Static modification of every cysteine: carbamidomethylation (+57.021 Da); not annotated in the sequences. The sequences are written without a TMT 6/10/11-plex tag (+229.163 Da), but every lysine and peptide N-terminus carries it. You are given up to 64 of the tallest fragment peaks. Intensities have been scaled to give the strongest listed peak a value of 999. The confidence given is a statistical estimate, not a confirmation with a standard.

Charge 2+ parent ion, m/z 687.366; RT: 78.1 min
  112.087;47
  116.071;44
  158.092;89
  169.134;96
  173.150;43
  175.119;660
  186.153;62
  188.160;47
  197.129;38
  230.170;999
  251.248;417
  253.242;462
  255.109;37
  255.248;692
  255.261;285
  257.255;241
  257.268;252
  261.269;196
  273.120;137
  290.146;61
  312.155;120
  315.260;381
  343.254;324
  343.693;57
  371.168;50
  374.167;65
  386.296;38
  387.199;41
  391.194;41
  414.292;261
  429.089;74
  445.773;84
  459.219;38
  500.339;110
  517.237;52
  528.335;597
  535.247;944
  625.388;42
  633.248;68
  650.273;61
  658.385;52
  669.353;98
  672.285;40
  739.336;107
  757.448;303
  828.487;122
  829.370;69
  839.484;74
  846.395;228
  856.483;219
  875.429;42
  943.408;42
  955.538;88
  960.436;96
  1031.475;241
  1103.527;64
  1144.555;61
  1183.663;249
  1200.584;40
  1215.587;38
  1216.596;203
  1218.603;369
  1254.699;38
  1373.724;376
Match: IANPVDGSTDR
Probability correct: 0.99
Chemical formula: C54[13C]4H97N16[15N]O21; Monoisotopic mass: 1372.7149 Da; Matched intensity: 55%; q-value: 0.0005; Observed mass: 1372.717 Da
Identified fragments: 175.119 = y1, 290.146 = y2, 391.194 = y3, 535.247 = y5, 650.273 = y6, 846.395 = y8, 960.436 = y9, 1031.475 = y10, 343.254 = b1, 414.292 = b2, 528.335 = b3, 625.388 = b4, 839.484 = b6, 158.092 = y1-NH3, 273.120 = y2-NH3, 374.167 = y3-NH3, 517.237 = y5-H2O, 633.248 = y6-NH3, 829.370 = y8-NH3, 943.408 = y9-NH3, 315.260 = a1, 386.296 = a2, 500.339 = a3, 1373.724 = parent, 169.134 = internal-PV-CO, 197.129 = internal-PV, 312.155 = internal-PVD, 112.087 = immonium R-NH3, 230.170 = cleaved tag

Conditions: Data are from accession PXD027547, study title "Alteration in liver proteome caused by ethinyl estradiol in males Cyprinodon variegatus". The sample comes from Cyprinodon variegatus. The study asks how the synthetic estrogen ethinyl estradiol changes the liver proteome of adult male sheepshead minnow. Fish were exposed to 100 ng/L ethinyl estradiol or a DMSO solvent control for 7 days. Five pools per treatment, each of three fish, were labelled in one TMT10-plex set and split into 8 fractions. The protease used was trypsin. Recorded on LTQ Orbitrap Elite.